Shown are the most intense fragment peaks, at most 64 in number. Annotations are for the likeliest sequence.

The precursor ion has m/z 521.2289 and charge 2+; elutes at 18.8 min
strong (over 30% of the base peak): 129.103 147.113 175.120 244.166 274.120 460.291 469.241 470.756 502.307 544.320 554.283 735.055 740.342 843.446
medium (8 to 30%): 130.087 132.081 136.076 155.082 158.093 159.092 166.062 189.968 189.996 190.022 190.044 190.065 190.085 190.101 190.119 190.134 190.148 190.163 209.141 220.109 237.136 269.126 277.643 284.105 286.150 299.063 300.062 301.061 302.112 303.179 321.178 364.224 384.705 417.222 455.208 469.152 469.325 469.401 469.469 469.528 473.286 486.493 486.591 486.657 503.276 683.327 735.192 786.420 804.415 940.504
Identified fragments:
  158.093 y1-NH3
  159.092 immonium W
  175.120 y1
  269.126 y4-NH3^2
  274.120 a2
  277.643 y4^2
  284.105 b2-H2O
  286.150 y2-NH3
  302.112 b2
  303.179 y2
  417.222 y3
  455.208 y7-NH3^2
  554.283 y4
  683.327 y5
  740.342 y6
Peptide call: DWGEHNQR
Probability: 99%
Elemental formula: C43H60N16O15
Theoretical neutral mass: 1040.4424 Da
Mass error: +0.8 ppm
Bond coverage: 6 of 7
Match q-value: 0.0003
Precursor neutral mass: 1040.443 Da
Residues whose order the peaks leave open: D1-W2

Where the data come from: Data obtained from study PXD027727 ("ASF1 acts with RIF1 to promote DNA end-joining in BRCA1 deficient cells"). The biological source of the sample is Homo sapiens. The sample: strain: HEK293T; material: cells; genotype: SFB tag knock-in at endogenous RIF1 N-terminus; treatment: bait: SFB-RIF1; extract: chromatin fraction, tandem affinity purification. The sample was digested using trypsin. Instrument = Q Exactive HF; fragmentation = HCD.